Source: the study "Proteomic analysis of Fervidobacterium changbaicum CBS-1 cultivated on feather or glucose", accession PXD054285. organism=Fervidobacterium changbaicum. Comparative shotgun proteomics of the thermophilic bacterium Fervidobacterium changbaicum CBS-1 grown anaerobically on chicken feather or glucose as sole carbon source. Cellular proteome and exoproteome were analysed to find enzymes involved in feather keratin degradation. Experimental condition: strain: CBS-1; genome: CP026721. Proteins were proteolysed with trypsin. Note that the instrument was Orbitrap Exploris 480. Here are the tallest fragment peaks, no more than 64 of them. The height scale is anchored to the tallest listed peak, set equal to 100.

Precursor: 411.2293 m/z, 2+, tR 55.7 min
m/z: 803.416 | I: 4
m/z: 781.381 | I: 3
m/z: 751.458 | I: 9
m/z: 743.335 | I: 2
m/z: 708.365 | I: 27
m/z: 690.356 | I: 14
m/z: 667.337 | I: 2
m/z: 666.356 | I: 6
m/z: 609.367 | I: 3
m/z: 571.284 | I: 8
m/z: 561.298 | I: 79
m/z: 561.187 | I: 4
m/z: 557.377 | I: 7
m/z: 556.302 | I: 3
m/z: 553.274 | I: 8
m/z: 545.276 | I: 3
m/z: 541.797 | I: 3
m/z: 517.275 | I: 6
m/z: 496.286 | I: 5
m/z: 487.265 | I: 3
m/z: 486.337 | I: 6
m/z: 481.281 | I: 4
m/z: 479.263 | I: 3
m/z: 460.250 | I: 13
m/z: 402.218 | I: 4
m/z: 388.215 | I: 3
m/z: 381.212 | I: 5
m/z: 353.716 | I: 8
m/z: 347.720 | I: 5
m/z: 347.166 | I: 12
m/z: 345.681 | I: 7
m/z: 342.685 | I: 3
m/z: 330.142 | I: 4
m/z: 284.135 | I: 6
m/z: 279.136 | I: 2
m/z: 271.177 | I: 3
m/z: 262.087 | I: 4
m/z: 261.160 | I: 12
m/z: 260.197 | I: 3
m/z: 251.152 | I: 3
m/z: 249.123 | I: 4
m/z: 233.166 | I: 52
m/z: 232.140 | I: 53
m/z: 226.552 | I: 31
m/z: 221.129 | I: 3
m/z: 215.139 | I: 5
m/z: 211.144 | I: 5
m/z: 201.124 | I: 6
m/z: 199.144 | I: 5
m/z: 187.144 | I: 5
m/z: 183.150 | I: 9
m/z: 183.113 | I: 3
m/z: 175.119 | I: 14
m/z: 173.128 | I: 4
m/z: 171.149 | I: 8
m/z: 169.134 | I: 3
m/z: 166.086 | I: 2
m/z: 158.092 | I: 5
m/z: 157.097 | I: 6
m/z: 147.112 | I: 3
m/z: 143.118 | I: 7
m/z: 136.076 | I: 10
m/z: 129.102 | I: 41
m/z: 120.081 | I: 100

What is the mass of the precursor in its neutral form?
Applying (m/z − 1.00728) × 2 yields 820.444 Da.

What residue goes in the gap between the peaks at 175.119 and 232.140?
The difference is 57.021, which corresponds to glycine (G), residue mass 57.021.

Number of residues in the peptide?
The peptide has 7 residues.

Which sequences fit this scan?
{"LFTLDGR": "confident"}

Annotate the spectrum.
Imm-F	120.081
y1-NH3	158.092
y1	175.119
TL-CO internal	187.144
TL internal	215.139
FT-CO internal	221.129
y2	232.140
a2	233.166
FT internal	249.123
b2	261.160
y3-NH3	330.142
y6-H2O^2+	345.681
y3	347.166
y4	460.250
y5	561.298
y6-H2O	690.356
y6	708.365

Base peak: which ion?
m/z 120.081 is due to Imm-F, that is, the immonium ion of phenylalanine.